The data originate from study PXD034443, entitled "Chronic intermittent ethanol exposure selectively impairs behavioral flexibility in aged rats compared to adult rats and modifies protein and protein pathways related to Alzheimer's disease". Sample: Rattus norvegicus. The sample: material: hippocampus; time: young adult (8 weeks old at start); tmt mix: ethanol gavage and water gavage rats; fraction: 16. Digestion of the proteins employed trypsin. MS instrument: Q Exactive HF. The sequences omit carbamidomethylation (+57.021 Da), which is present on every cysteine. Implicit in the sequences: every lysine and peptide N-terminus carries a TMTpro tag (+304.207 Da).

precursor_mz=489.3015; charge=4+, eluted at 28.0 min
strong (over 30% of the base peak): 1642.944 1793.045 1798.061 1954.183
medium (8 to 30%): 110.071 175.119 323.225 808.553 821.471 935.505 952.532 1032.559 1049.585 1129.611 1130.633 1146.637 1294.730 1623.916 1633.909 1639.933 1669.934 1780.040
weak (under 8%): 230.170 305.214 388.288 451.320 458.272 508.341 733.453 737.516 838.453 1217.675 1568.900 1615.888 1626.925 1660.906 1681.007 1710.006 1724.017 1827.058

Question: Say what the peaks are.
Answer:
| m/z | ion |
|---|---|
| 175.119 | y1 |
| 305.214 | intact tag |
| 458.272 | y4 |
| 737.516 | b1 |
| 808.553 | b2 |
| 838.453 | y8-NH3 |
| 935.505 | y9-NH3 |
| 952.532 | y9 |
| 1032.559 | y10-NH3 |
| 1049.585 | y10 |
| 1129.611 | y11-NH3 |
| 1146.637 | y11 |
| 1217.675 | y12 |
| 1681.007 | b11 |
| 1954.183 | prec |

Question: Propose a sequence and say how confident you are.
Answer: KAPPPGPSRPSVR (0.99)

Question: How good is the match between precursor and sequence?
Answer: m/z calculated: 489.3015. Resulting error: 0.0 ppm.

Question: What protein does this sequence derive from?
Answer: RCG36779 (rCG_36779, A6JSG8), residues 933 to 945; number of other genes with the same peptide: 1.

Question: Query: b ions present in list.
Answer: b1, b2 and b11.